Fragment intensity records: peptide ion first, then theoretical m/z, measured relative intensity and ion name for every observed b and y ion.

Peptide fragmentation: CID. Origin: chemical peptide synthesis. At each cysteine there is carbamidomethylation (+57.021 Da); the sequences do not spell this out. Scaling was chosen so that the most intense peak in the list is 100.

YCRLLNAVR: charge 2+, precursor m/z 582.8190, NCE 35
175.1190 <34> <y1>
274.1874 <4> <y2>
324.1013 <16> <b2>
345.2245 <14> <y3>
353.6889 <1> <b5++>
410.7104 <3> <b6++>
421.2720 <21> <y7++>
446.2289 <11> <b7++>
459.2674 <29> <y4>
480.2024 <32> <b3>
495.7631 <3> <b8++>
501.2873 <15> <y8++>
572.3515 <55> <y5>
593.2864 <5> <b4>
685.4355 <79> <y6>
706.3705 <16> <b5>
820.4134 <21> <b6>
891.4506 <48> <b7>
990.5189 <100> <b8>

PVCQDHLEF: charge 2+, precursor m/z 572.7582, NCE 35
197.1284 <5> <b2>
295.1288 <2> <y2>
357.1591 <3> <b3>
369.1554 <8> <b6++>
408.2129 <1> <y3>
425.6974 <12> <b7++>
474.6976 <2> <y7++>
485.2177 <3> <b4>
490.2187 <100> <b8++>
524.2318 <2> <y8++>
545.2719 <6> <y4>
600.2446 <4> <b5>
660.2988 <2> <y5>
737.3035 <12> <b6>
788.3574 <2> <y6>
850.3876 <16> <b7>
948.3880 <20> <y7>
979.4302 <4> <b8>
1047.4564 <2> <y8>

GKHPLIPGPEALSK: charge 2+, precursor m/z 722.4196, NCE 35
234.1448 <1> <y2>
323.1826 <10> <b3>
347.2289 <4> <y3>
418.2660 <3> <y4>
533.3195 <6> <b5>
547.3086 <1> <y5>
549.3087 <4> <b11++>
561.3319 <9> <y11++>
605.8508 <4> <b12++>
629.8613 <69> <y12++>
644.3614 <2> <y6>
646.4035 <37> <b6>
649.3668 <9> <b13++>
693.9088 <12> <y13++>
701.3828 <6> <y7>
798.4356 <80> <y8>
800.4777 <1> <b8>
897.5305 <1> <b9>
911.5197 <12> <y9>
1024.6038 <8> <y10>
1026.5731 <3> <b10>
1097.6102 <4> <b11>
1121.6565 <100> <y11>
1210.6942 <4> <b12>
1258.7155 <4> <y12>
1297.7263 <3> <b13>

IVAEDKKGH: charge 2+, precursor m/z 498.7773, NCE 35
156.0768 <10> <y1>
213.1598 <26> <b2>
235.1477 <3> <y4++>
284.1969 <5> <b3>
292.6612 <4> <y5++>
328.6843 <2> <b6++>
341.1932 <7> <y3>
357.1825 <5> <y6++>
392.7010 <100> <y7++>
413.2395 <10> <b4>
421.2425 <15> <b8++>
442.2352 <29> <y8++>
469.2881 <30> <y4>
528.2664 <9> <b5>
584.3151 <17> <y5>
656.3614 <6> <b6>
713.3577 <13> <y6>
784.3948 <97> <y7>
841.4778 <11> <b8>
883.4632 <3> <y8>

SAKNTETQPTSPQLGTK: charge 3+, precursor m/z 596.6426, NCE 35
287.1714 <2> <b3>
305.1819 <4> <y3>
316.1559 <1> <b6++>
366.6798 <15> <b7++>
401.2143 <1> <b4>
418.2660 <3> <y4>
430.7090 <63> <b8++>
464.7585 <100> <y9++>
479.2354 <4> <b9++>
502.2620 <1> <b5>
528.7878 <9> <y10++>
529.7593 <12> <b10++>
546.3246 <1> <y5>
573.2753 <9> <b11++>
579.3117 <12> <y11++>
631.3046 <18> <b6>
643.3774 <16> <y6>
643.8329 <6> <y12++>
685.8309 <3> <b13++>
730.4094 <13> <y7>
732.3522 <12> <b7>
742.3730 <6> <b14++>
751.3783 <1> <y14++>
770.8837 <3> <b15++>
815.4258 <2> <y15++>
821.4076 <5> <b16++>
831.4570 <6> <y8>
860.4108 <62> <b8>
928.5098 <87> <y9>

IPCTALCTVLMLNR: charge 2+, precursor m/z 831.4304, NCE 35
289.1619 <10> <y2>
371.1747 <6> <b3>
402.2459 <12> <y3>
472.2224 <11> <b4>
533.2864 <35> <y4>
543.2595 <20> <b5>
560.3043 <10> <y9++>
595.8228 <6> <y10++>
646.3705 <46> <y5>
656.3436 <16> <b6>
726.3620 <20> <y12++>
745.4389 <25> <y6>
774.8884 <100> <y13++>
816.3743 <30> <b7>
846.4866 <26> <y7>
917.4219 <13> <b8>
1006.5172 <64> <y8>
1016.4904 <20> <b9>
1119.6013 <53> <y9>
1129.5745 <17> <b10>
1190.6384 <31> <y10>
1260.6149 <11> <b11>
1291.6860 <25> <y11>
1373.6990 <5> <b12>
1451.7168 <20> <y12>
1487.7419 <8> <b13>
1548.7695 <2> <y13>

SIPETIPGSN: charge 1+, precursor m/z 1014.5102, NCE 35
374.1670 <57> <y4>
487.2511 <3> <y5>
528.2664 <2> <b5>
588.2988 <4> <y6>
641.3505 <35> <b6>
738.4033 <3> <b7>
795.4247 <4> <b8>
814.3941 <100> <y8>
882.4567 <20> <b9>

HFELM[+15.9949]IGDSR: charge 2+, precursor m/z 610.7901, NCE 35
262.1510 <88> <y2>
285.1346 <54> <b2>
414.1772 <8> <b3>
434.1994 <13> <y4>
527.2612 <10> <b4>
542.2606 <10> <y9++>
547.2834 <12> <y5>
674.2966 <10> <b5>
694.3188 <13> <y6>
787.3807 <10> <b6>
807.4029 <27> <y7>
844.4022 <2> <b7>
936.4455 <83> <y8>
959.4291 <100> <b8>
1083.5139 <35> <y9>

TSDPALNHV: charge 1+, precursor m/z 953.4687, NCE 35
369.1881 <6> <y3>
482.2722 <4> <y4>
553.3093 <2> <y5>
585.2878 <2> <b6>
650.3621 <100> <y6>
699.3308 <10> <b7>
765.3890 <5> <y7>
836.3897 <28> <b8>